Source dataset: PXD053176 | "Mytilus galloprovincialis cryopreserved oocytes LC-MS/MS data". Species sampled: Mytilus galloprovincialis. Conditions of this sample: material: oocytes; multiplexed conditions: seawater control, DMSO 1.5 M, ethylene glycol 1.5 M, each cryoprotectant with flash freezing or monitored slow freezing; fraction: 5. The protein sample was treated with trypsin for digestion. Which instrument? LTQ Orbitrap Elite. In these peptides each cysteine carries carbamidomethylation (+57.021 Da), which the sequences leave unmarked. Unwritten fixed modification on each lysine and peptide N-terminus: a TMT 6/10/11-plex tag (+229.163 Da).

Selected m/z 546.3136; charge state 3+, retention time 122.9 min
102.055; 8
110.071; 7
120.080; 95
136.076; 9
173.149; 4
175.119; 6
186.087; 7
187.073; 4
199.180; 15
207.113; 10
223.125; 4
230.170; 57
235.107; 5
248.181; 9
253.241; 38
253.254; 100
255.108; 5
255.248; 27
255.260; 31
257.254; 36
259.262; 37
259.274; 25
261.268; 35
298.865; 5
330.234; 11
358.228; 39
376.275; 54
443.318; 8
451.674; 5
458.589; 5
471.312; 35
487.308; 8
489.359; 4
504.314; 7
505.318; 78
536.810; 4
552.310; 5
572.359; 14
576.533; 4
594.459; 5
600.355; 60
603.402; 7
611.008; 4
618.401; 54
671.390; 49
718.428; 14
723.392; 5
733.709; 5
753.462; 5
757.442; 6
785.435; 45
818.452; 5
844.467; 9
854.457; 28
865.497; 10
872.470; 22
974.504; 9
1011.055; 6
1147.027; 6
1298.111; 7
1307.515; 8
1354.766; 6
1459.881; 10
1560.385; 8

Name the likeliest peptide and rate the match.
  QLEANSFLEK (0.99)

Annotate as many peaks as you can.
immonium E	102.055
immonium F	120.080
internal-AN	186.087
internal-SF-CO	207.113
tag ion	230.170
internal-SF	235.107
a1	330.234
b1	358.228
y1	376.275
a2	443.318
b2	471.312
y2-H2O	487.308
y2	505.318
a3	572.359
b3	600.355
y3	618.401
b4	671.390
a5	757.442
b5	785.435
a6	844.467
b6-H2O	854.457
b6	872.470

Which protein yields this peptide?
20S proteasome subunit alpha 1 (MGAL_10B071833, A0A8B6F3A2), residues 146 to 155.

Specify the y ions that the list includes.
y1, y2 and y3.

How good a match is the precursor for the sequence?
Theoretical m/z 546.3152; mass error -2.9 ppm.